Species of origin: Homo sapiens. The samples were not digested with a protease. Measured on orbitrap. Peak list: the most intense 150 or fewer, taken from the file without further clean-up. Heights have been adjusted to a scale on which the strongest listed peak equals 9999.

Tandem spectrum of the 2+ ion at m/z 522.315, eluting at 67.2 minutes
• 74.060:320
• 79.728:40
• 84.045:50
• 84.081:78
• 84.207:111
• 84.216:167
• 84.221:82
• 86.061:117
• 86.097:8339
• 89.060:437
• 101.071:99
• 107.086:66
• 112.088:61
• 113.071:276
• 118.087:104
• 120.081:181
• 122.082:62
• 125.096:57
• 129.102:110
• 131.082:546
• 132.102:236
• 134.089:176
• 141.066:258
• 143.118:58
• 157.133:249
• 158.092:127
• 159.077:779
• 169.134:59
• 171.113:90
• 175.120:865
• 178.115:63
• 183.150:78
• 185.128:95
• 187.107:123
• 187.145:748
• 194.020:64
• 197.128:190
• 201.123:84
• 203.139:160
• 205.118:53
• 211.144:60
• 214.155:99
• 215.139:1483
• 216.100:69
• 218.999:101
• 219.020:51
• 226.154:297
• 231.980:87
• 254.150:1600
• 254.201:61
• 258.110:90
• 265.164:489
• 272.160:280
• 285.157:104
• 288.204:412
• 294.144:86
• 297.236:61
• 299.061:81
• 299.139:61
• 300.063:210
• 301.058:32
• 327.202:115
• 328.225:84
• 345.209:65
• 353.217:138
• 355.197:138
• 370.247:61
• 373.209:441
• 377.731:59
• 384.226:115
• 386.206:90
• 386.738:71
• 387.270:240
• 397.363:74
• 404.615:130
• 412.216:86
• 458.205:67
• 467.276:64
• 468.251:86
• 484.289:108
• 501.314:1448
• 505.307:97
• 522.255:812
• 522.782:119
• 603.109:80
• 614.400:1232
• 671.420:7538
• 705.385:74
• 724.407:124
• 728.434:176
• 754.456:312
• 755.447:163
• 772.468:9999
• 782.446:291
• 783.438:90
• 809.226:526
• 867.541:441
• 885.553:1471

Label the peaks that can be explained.
175.12 -> y1+ +R, 288.20 -> y2+ +L, 387.27 -> y3+ +V, 501.31 -> y4+ +N, 614.40 -> y5+ +L, 671.42 -> y6+ +G, 772.47 -> y7+ +T, 386.74 -> y7++, 885.55 -> y8+ +I, 159.08 -> b2+ +GT, 272.16 -> b3+ +I, 373.21 -> b4+ +T, 158.09 -> y1-NH3+, 370.25 -> y3-NH3+, 484.29 -> y4-NH3+, 754.46 -> y7-H2O+, 755.45 -> y7-NH3+, 377.73 -> y7-H2O++, 867.54 -> y8-H2O+, 141.07 -> b2-H2O+, 254.15 -> b3-H2O+, 355.20 -> b4-H2O+, 412.22 -> b5-H2O+, 131.08 -> a2+, 143.12 -> int. GL-CO, 171.11 -> int. GL, 187.15 -> int. TI-CO, 197.13 -> int. TI-H2O, 215.14 -> int. TI, 285.16 -> int. GLN, 327.20 -> int. LNV, 384.23 -> int. GLNV, 386.21 -> int. TGLN, 74.06 -> imm T, 86.10 -> imm L/I, 112.09 -> imm R-NH3

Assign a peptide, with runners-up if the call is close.
GTITGLNVLR
P(correct): 99%

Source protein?
Heat shock-related 70 kDa protein 2 (HSPA2, P54652), residues 163 to 172.

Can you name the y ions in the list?
y1, y2, y3, y4, y5, y6, y7 and y8.